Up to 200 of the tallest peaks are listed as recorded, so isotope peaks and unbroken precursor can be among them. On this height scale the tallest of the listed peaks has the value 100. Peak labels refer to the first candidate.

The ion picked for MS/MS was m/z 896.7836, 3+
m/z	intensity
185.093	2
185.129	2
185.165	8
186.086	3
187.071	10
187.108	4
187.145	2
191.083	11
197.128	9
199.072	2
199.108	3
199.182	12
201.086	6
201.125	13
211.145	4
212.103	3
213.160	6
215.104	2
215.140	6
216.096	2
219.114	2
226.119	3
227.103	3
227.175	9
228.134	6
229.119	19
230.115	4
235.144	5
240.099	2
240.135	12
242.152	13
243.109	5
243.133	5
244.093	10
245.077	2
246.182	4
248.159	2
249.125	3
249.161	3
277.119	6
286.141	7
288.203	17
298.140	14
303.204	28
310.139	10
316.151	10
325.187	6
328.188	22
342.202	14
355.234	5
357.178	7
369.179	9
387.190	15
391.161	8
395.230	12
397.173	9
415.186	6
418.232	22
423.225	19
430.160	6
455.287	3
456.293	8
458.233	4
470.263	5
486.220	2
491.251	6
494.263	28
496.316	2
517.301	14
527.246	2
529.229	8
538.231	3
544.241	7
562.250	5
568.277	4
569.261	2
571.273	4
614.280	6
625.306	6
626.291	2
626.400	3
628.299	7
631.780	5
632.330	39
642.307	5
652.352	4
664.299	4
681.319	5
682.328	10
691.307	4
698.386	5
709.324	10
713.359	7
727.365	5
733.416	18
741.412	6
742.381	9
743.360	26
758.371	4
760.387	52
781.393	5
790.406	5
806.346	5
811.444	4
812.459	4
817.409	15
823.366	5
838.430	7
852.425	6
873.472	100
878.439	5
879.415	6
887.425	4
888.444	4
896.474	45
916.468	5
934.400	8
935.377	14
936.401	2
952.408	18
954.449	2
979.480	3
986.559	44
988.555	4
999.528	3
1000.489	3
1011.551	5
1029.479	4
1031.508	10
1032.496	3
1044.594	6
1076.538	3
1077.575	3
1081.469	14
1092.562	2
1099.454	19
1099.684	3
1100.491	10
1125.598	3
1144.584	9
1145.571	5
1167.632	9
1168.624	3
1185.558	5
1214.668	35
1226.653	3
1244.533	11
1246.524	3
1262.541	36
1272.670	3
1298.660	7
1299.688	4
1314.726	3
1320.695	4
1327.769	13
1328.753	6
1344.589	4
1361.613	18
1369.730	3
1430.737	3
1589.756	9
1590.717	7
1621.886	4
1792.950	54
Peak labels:
  246.18 y2
  303.20 y3
  418.23 y4
  517.30 y5
  632.33 y6
  760.39 y7
  873.47 y8
  986.56 y9
  1214.67 y11
  187.07 b2
  286.14 b3
  415.19 b4
  562.25 b5
  709.32 b6
  823.37 b7
  952.41 b8
  1262.54 b10
  1361.61 b11
  742.38 y7-H2O
  743.36 y7-NH3
  397.17 b4-H2O
  544.24 b5-H2O
  691.31 b6-H2O
  806.35 b7-NH3
  934.40 b8-H2O
  935.38 b8-NH3
  1081.47 b9-H2O
  1244.53 b10-H2O
  1344.59 b11-NH3
  387.19 a4
  185.17 VL-CO internal
  187.11 DV-CO internal
  199.18 LL-CO internal
  201.13 VE-CO internal
  213.16 VL internal
  215.10 DV internal
  227.18 LL internal
  229.12 VE internal
  242.15 LQ internal
  244.09 NE internal
  249.13 EF-CO internal
  277.12 EF internal
  328.19 VLD internal
  342.20 LDL internal
  355.23 LLQ internal
  357.18 LQD internal
  391.16 FNE internal
  455.29 LDLL internal
  470.26 LLQD internal
  491.25 YVLD internal
  538.23 EFFN internal
Peptide call: EGVEFFNEFYVLDLLLQDVDGVK (almost certain, 99%)
Elemental formula: C126H186N26O39
Calculated monoisotopic mass: 2687.3371 Da
Mass error: -3.0 ppm
Explained intensity: 51%
Protein match: Succinate dehydrogenase flavoprotein subunit (sdhA2, A0ABY3Z053)
Position in protein: 153-175
Neutral mass: 2687.329 Da

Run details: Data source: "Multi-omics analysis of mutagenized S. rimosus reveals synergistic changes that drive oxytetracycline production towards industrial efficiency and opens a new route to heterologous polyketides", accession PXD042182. The sample was taken from Streptomyces rimosus subsp. rimosus. Experimental condition: material: cells. The peptides result from digestion with trypsin. Instrument used: Q Exactive HF. Fragment m/z values are singly charged equivalents where a charge could be assigned, and as recorded otherwise.